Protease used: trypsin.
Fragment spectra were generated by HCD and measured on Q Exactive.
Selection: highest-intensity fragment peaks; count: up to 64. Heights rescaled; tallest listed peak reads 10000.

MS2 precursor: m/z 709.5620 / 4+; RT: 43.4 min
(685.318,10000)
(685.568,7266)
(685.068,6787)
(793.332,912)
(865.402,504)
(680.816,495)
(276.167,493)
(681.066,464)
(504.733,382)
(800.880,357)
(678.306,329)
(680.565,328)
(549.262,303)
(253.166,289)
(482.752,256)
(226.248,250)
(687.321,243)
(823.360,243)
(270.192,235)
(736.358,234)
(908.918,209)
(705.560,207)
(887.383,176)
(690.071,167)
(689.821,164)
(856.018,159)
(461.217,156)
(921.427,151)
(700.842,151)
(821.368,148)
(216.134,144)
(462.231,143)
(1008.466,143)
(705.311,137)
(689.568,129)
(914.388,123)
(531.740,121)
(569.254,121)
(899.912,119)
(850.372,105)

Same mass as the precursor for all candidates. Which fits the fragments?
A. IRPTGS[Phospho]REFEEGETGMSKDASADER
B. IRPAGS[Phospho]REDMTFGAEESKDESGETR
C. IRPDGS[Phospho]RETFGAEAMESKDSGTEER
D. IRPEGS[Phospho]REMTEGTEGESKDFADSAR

B, peptide IRPAGS[Phospho]REDMTFGAEESKDESGETR. b and y ions with a match: 2 for A, 15 for B, 10 for C and 3 for D.

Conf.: high
Identified fragments:
276.17 → y(2)
462.23 → y(4)
549.26 → y(5)
678.31 → y(6)
793.33 → y(7)
921.43 → y(8)
461.22 → y(8)²⁺
1008.47 → y(9)
504.73 → y(9)²⁺
569.25 → y(10)²⁺
887.38 → y(16)²⁺
856.02 → y(23)³⁺
270.19 → b(2)
531.74 → b(9)²⁺
914.39 → b(16)²⁺
253.17 → b(2)-NH3
482.75 → b(9)-H3PO4²⁺
700.84 → b(13)-H3PO4²⁺
736.36 → b(14)-H3PO4²⁺
800.88 → b(15)-H3PO4²⁺
865.40 → b(16)-H3PO4²⁺
908.92 → b(17)-H3PO4²⁺
685.07 → precursor-H3PO4⁴⁺
705.31 → precursor-NH3⁴⁺
685.32 → precursor-H3PO4⁴⁺+i
685.57 → precursor-H3PO4⁴⁺+2i
705.56 → precursor-NH3⁴⁺+i